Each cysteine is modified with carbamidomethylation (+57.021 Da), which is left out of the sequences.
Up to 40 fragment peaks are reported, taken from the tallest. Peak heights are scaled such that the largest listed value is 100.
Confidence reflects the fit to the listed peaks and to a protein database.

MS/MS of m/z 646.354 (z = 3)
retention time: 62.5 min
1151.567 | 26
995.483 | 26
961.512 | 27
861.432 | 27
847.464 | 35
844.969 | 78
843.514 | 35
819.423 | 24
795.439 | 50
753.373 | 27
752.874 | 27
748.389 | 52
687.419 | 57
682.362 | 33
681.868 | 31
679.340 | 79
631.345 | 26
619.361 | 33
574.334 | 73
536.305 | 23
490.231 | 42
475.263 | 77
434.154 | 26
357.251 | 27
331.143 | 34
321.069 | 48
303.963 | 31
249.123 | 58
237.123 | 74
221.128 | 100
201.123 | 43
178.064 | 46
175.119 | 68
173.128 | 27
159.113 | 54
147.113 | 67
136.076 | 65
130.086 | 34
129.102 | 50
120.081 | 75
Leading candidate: TFVNITPAEVGVLVGKDR plus a sodium ion in place of a proton (+21.982 Da), site not determined
How sure: probable, 90%
Organism: Homo sapiens
Interpreted peaks: 120.081 -> imm. F, 175.119 -> y(1), 221.128 -> a(2), 249.123 -> b(2), 475.263 -> y(4), 574.334 -> y(5), 631.345 -> y(12)(2+), 681.868 -> y(13)(2+), 687.419 -> y(6), 795.439 -> y(15)(2+), 843.514 -> y(8), 844.969 -> y(16)(2+), 995.483 -> b(9), 1151.567 -> b(11)

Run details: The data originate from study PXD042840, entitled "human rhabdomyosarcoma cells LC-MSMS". Source organism: Homo sapiens. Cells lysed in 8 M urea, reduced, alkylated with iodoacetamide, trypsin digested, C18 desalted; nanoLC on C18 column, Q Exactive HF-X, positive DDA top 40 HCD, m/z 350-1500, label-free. Recorded for this sample: strain: RD cell line; EV-A71 strain H; material: cells; medium: DMEM with 2% FBS; treatment: EV-A71 infection + vehicle (PBS); dose: MOI 0.01; time: 24 h. Cleavage enzyme: trypsin. Tandem mass spectra were obtained by HCD.